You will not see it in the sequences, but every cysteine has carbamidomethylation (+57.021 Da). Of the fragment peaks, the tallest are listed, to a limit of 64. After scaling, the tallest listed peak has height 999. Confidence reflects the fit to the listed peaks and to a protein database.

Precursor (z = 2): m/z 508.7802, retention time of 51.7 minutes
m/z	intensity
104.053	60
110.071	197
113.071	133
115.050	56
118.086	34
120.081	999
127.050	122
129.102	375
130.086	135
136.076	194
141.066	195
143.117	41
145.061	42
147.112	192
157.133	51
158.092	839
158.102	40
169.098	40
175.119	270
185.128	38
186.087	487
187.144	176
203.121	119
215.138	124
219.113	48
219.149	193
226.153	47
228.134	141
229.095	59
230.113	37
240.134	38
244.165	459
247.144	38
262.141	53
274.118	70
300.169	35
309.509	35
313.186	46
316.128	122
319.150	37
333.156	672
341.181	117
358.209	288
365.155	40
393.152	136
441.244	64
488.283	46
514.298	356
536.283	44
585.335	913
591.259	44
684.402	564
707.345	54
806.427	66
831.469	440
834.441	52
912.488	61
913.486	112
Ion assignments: 120.081 imm(F) | 129.102 y1-H2O+ | 130.086 y1-NH3+ | 147.112 y1+ | 158.092 a2+ | 186.087 b2+ | 219.113 int(AF) | 219.149 int(FV-CO) | 226.153 y2-H2O+ | 228.134 int(VAG) | 244.165 y2+ | 247.144 int(FV) | 316.128 b3-NH3+ | 333.156 b3+ | 341.181 y3-NH3+ | 358.209 y3+ | 514.298 y5+ | 585.335 y6+ | 684.402 y7+ | 831.469 y8+
Best match: NAFVAGVNPK
Assignment confidence: 99%
Calculated mass: 1015.5451 Da | Intensity explained: 71% | Backbone bonds with an ion: 7 of 9 | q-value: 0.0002 | Order not fixed by the main ion series: N1-A2, G6-V7

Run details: Proteins were subjected to digestion with trypsin. Fragmentation by HCD; spectra measured on Q Exactive HF.